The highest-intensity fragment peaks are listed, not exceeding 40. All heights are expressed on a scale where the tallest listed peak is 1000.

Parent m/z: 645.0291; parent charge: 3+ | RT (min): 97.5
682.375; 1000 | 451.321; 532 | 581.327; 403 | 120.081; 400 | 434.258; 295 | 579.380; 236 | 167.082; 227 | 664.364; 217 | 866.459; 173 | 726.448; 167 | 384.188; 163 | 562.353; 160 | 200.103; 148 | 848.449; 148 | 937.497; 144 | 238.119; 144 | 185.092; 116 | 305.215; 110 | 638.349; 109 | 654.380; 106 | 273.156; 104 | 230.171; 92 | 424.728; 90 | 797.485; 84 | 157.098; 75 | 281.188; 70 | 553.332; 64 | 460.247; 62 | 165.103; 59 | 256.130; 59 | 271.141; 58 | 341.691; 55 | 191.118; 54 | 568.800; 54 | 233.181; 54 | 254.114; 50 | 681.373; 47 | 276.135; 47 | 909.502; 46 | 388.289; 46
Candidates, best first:
#1 [TMTpro]-EFTPSAQAAFQK[TMTpro] (confidence 99%)
Modifications: a TMTpro tag on the N-terminus and a TMTpro tag on K12 | Elemental formula: C76[13C]14H139N17[15N]4O25 | Mass error: +2.7 ppm | Bonds covered: 9 of 11 | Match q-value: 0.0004
Matched peaks: 451.321 [y1], 579.380 [y2], 726.448 [y3], 797.485 [y4], 434.258 [b1], 581.327 [b2], 682.375 [b3], 866.459 [b5], 937.497 [b6], 562.353 [y2-NH3], 664.364 [b3-H2O], 848.449 [b5-H2O], 553.332 [a2], 654.380 [a3], 909.502 [a6], 157.098 [int PS-CO], 167.082 [int PS-H2O], 185.092 [int PS], 200.103 [int AQ], 238.119 [int PSA-H2O], 256.130 [int PSA], 271.141 [int AQA], 276.135 [int FQ], 384.188 [int PSAQ], 120.081 [immonium F], 305.215 [cleaved tag]

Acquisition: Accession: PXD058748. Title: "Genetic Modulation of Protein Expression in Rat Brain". The sample comes from Rattus norvegicus. Recorded for this sample: material: whole brain. The proteins underwent trypsin digestion. Tandem mass spectra were obtained on Orbitrap Fusion by means of HCD fragmentation.